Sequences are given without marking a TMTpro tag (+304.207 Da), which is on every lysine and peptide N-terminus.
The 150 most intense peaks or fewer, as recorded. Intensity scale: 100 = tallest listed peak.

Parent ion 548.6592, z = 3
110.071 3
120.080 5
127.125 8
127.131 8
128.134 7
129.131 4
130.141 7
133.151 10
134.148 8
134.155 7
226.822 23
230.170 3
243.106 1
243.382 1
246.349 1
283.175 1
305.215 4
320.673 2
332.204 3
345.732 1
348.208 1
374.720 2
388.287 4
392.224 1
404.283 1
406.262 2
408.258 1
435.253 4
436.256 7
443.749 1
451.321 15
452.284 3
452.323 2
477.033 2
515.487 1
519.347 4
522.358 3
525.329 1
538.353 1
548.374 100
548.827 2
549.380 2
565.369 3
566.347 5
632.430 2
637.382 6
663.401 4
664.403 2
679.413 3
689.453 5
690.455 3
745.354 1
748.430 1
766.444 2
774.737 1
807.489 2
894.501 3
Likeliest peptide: FLNSAGLDAK 0.99
PTMs: only the fixed ones
Formula: C62[13C]14H124N14[15N]4O21
Calculated mass: 1642.9540 Da
Matched intensity: 36%
Cleavages seen: 9 of 9
Protein match: Uncharacterized protein (Bd2132, Q6ML85)
Residues: 268-277
Protein's organism: Bdellovibrio bacteriovorus
Precursor neutral mass: 1642.956 Da
What each peak is: 120.08: F immonium | 127.13: tag reporter | 127.13: tag reporter | 128.13: tag reporter | 129.13: tag reporter | 130.14: tag reporter | 133.15: tag reporter | 134.15: tag reporter | 134.16: tag reporter | 305.22: cleaved tag | 451.32: y1 | 452.28: b1 | 452.32: y1+i | 522.36: y2 | 565.37: b2 | 637.38: y3 | 679.41: b3 | 748.43: b4-H2O | 766.44: b4 | 807.49: y5 | 894.50: b6

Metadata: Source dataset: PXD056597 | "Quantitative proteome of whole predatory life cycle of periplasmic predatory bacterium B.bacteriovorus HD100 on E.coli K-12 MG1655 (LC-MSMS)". Source organism: Bdellovibrio bacteriovorus HD100. Conditions of this sample: strain: HD100 and K-12 MG1655; material: cell pellet; genotype: wild type; medium: Ca/HEPES buffer. Digested with trypsin. Instrument of acquisition: Orbitrap Fusion Lumos.